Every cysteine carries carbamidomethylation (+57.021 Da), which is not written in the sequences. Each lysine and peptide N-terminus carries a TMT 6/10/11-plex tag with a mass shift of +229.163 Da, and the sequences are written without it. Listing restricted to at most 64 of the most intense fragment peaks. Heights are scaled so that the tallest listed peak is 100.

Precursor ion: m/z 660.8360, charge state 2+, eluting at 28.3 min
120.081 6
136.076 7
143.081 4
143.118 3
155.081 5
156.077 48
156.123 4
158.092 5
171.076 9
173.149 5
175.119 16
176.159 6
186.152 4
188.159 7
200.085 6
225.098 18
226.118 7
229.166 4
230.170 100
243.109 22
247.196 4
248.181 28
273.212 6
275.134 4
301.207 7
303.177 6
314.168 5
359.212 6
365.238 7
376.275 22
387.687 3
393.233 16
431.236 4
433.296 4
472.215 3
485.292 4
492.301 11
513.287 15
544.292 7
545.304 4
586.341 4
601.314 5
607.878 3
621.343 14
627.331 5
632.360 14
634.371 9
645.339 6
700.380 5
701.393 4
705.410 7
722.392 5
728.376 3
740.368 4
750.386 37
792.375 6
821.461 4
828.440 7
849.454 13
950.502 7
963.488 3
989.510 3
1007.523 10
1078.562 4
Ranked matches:
  YVEEVTGASH: very strong
Modified residues: only the fixed ones | Formula: C55[13C]4H90N13[15N]O20 | Theoretical neutral mass: 1319.6560 Da | Bond coverage: 9 of 9 | Neutral mass: 1319.657 Da
What each peak is: 230.170 tag ion | 156.077 y(1) | 750.386 b(4) | 243.109 y(2) | 225.098 y(2)-H2O | 393.233 b(1) | 621.343 b(3) | 849.454 b(5) | 492.301 b(2) | 1007.523 b(7) | 950.502 b(6) | 365.238 a(1) | 136.076 immonium Y | 722.392 a(4) | 1078.562 b(8) | 821.461 a(5) | 989.510 b(7)-H2O | 472.215 y(5)

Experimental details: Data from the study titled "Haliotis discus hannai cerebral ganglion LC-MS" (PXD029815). Species of origin: Haliotis discus hannai. The sample: run type: fraction series; material: cerebral ganglion; time of day: 00:00 (group D) and 12:00 (group L) mixed in TMT set. Digestion enzyme: trypsin. Acquisition: HCD on LTQ FT.